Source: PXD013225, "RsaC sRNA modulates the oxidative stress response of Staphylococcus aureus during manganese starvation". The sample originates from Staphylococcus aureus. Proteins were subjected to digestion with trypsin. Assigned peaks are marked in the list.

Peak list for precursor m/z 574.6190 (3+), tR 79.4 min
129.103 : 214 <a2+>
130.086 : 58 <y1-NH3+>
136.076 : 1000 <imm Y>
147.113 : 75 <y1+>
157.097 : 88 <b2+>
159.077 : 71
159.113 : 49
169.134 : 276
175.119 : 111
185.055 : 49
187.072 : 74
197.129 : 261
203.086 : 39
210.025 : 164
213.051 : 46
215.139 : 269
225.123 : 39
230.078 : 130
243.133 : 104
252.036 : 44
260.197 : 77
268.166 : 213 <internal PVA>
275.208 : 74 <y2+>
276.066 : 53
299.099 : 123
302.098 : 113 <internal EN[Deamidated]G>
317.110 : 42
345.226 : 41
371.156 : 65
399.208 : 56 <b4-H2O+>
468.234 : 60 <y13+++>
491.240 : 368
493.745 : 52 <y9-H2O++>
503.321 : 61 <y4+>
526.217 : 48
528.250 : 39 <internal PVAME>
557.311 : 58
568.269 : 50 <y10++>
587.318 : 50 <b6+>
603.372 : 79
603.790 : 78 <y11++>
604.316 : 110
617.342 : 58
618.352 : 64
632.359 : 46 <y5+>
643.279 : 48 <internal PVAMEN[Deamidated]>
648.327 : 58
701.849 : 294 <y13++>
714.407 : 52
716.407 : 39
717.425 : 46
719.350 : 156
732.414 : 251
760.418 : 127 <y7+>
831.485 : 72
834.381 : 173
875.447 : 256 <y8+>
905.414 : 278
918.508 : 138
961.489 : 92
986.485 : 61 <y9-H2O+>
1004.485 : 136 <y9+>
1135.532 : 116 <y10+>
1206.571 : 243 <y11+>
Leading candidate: VGYPVAMEN[Deamidated]GAEEVKK
Chance of being right: 0.99
Could also be: none found
Modified residues: deamidation on N9
Formula: C75H120N18O26S
Explained intensity: 46%
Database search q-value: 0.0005
Measured neutral mass: 1720.835 Da
Residues the ladder does not order: V1-G2, P4-V5, G10-A11, E13-V14